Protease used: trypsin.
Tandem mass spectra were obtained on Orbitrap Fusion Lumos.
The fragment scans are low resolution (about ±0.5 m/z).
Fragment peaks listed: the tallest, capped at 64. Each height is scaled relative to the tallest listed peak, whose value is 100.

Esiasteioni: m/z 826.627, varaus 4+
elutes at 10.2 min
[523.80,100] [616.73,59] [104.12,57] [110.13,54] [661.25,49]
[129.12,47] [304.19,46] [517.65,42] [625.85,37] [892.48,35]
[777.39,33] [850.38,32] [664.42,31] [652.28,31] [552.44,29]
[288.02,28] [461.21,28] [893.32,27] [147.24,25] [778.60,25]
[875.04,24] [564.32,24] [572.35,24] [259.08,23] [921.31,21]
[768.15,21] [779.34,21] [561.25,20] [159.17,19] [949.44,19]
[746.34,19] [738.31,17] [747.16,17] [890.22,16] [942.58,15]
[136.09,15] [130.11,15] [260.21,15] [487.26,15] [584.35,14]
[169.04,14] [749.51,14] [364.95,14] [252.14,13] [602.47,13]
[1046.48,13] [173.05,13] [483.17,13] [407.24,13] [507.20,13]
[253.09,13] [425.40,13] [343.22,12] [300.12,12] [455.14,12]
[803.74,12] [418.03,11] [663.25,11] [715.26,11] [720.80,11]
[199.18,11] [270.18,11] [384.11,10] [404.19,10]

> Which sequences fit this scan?
1) DGMVSFHDNPEKYNNPAMLHNIDQEM[+15.9949]LK (very strong, 98%)

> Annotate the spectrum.
104.12 [imm M] | 110.13 [imm H] | 129.12 [y1-H2O] | 136.09 [imm Y] | 147.24 [y1] | 173.05 [b2] | 304.19 [b3] | 407.24 [y3] | 572.35 [y9 2+] | 664.42 [y5] | 779.34 [y6] | 875.04 [b15 2+] | 892.48 [y7]

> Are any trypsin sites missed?
1, namely after K12.

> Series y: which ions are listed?
y1, y3, y5, y6, y7 and y9.